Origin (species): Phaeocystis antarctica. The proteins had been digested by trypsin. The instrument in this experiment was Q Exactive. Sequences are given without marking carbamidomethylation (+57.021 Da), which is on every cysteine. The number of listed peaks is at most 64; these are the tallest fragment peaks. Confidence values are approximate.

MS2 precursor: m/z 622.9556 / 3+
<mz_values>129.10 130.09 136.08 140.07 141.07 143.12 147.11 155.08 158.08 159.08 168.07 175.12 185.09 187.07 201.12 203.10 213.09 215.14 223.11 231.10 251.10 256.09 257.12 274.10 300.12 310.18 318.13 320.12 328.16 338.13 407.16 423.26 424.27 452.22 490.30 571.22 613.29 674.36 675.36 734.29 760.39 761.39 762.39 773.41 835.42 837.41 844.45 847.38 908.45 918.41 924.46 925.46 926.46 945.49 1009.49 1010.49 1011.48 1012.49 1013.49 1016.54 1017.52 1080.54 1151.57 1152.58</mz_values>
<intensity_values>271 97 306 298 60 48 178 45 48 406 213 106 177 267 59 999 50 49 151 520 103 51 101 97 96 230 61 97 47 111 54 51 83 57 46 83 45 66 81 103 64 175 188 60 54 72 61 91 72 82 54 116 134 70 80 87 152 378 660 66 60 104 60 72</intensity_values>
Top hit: DASDAANAAATAAM[Oxidation]EASGKK [confident]
Mods: oxidation on M14
Bonds covered: 10 of 19
Residues whose order the peaks leave open: D1-A2, D4-A8, A13-M14, A16-K19
Identified fragments: y1 at 147.11; y5 at 490.30; y6++ at 310.18; y8 at 837.41; y9 at 908.45; y10 at 1009.49; y11 at 1080.54; y12 at 1151.57; b2 at 187.07; b3 at 274.10; y1-H2O at 129.10; y1-NH3 at 130.09; y8-CH4SO at 773.41; y9-CH4SO at 844.45; y10-CH4SO at 945.49; y11-CH4SO at 1016.54; b3-H2O at 256.09; a2 at 159.08; y10 M+1 at 1010.49; y12 M+1 at 1152.58